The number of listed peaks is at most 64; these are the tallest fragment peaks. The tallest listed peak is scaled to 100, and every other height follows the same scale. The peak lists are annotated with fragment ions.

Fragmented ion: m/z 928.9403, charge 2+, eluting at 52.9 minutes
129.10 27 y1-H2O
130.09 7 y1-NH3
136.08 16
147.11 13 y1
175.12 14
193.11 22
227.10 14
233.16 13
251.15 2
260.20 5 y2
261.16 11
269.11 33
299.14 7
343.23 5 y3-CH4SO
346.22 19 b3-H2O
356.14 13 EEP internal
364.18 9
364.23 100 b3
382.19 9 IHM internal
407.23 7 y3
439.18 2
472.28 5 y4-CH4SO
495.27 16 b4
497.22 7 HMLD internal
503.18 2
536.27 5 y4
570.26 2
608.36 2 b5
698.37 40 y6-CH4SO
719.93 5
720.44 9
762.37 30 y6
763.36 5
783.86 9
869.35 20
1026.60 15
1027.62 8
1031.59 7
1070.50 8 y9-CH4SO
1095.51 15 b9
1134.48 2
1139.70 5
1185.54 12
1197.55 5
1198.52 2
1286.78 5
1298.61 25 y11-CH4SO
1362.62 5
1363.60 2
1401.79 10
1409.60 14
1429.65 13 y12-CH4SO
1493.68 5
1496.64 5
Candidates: {"LIHMLDNEEPEEM[Oxidation]LK": "firm"}
Chemical formula: C79H129N19O28S2 | Calculated mass: 1855.8696 Da | Precursor mass error: -1.9 ppm | Bonds covered: 8 of 14 | Precursor neutral mass: 1855.866 Da | Residues the ladder does not order: L1-H3, D6-E9, P10-E11

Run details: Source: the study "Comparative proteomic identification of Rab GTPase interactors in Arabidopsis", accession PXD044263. Biological source: Arabidopsis thaliana. Conditions of this sample: strain: Col-0; material: roots; treatment: naphthyl acetic acid; dose: 5 µM; time: 3 days after treatment (17 days growth); medium: 0.3x Murashige and Skoog, 1% sucrose, liquid; extract: anti-GFP co-immunoprecipitation of crosslinked microsomes. Proteolysis: trypsin. The data come from Q Exactive.